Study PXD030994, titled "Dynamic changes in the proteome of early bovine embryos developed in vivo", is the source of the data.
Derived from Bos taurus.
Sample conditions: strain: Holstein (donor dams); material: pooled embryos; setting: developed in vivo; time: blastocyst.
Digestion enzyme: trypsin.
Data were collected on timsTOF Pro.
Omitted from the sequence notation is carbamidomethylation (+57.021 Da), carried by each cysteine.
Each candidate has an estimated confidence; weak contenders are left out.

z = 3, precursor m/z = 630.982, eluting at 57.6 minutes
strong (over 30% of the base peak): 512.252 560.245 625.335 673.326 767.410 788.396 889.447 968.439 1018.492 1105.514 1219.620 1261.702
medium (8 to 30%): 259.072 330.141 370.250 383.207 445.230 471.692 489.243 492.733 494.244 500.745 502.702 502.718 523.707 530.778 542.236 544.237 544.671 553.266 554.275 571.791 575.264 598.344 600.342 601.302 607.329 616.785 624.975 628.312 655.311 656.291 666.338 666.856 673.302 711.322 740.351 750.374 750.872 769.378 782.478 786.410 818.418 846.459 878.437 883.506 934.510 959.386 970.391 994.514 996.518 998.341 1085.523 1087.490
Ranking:
#1 QM(+15.99)VQGLLSETYLEAHR (99%)
Formula: C81H131N23O27S | Theoretical neutral mass: 1889.9305 Da | Cleavages seen: 9 of 15 | Protein match: DNA replication licensing factor MCM7 (MCM7, Q3ZBH9) | Protein positions: 287-302 | Stretches of unproven order: Q1-G5, A14-R16
Explained peaks: y_3 at 383.207, y_4 at 512.252, y_5 at 625.335, y_6 at 788.396, y_7 at 889.447, y_7++ at 445.230, y_8 at 1018.492, y_9 at 1105.514, y_9++ at 553.266, y_11++ at 666.338, b_5 at 560.245, b_6 at 673.326, b_7 at 786.410, y_4-H2O at 494.244, y_5-H2O at 607.329, y_8-H2O++ at 500.745, y_13-NH3++ at 750.374, b_2-NH3 at 259.072, b_5-H2O at 542.236, b_6-H2O at 655.311, b_7-NH3 at 769.378, b_10-H2O at 1085.523, p-H2O+++ at 624.975, y_13-NH3++ isotope at 750.872